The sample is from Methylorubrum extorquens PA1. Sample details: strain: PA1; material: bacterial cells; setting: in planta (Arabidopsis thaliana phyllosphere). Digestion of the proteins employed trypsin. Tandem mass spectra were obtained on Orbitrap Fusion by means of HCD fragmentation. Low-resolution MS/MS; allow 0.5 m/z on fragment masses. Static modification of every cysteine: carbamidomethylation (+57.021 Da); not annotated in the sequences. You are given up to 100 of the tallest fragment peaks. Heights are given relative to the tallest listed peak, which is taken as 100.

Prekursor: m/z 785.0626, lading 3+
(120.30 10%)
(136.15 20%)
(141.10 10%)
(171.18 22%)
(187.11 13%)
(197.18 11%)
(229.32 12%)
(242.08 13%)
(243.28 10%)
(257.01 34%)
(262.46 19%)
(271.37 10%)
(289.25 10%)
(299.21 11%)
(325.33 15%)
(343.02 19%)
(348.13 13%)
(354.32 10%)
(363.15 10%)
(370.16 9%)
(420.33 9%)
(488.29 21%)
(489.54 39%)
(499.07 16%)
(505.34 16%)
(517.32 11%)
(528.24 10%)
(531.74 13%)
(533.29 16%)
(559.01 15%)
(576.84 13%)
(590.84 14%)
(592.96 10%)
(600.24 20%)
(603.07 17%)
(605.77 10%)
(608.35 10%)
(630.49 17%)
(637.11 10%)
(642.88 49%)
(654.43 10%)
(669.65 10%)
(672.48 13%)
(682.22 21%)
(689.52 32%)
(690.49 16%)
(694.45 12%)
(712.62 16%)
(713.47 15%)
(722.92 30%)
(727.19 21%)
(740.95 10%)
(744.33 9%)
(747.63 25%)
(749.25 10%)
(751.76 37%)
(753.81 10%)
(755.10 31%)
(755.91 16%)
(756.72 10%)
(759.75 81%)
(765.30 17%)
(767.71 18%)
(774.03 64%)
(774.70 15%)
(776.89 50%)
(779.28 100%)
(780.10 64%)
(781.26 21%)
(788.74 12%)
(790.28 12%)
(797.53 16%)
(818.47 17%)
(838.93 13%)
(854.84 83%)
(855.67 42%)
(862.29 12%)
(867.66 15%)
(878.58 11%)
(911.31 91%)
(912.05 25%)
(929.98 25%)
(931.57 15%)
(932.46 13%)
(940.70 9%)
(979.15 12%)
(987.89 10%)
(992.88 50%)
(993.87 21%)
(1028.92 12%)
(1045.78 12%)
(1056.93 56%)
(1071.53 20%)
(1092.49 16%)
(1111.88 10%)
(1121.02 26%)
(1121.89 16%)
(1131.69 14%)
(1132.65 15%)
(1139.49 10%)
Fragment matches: 489.54 = y4, 689.52 = y6 +SL, 818.47 = y7 +E, 931.57 = y8 +L, 1131.69 = y10 +SL, 774.70 = y14(2+), 854.84 = y15(2+) +C, 911.31 = y16(2+) +I, 992.88 = y17(2+) +Y, 1056.93 = y19(2+) +GA, 1092.49 = y20(2+) +A, 171.18 = b2 +LG, 299.21 = b4 +AG, 533.29 = b6 +AY, 759.75 = b15-H2O(2+), 672.48 = y6-NH3 or y12-H2O(2+), 779.28 = prec-H2O(3+), 136.15 = Y immonium, 690.49 = y6 13C
Suggested sequence: LGAGAYICGEETSLLESLEGKR
Estimated confidence: near certain, 99%
Other candidates: none close
Chemical formula: C100H165N27O36S
Precursor mass error: +1.2 ppm
Explained intensity: 33%
Observed mass: 2352.166 Da
Order not shown by the fragments: L1-G2, G9-T12, S13-L14, S17-L18, E19-R22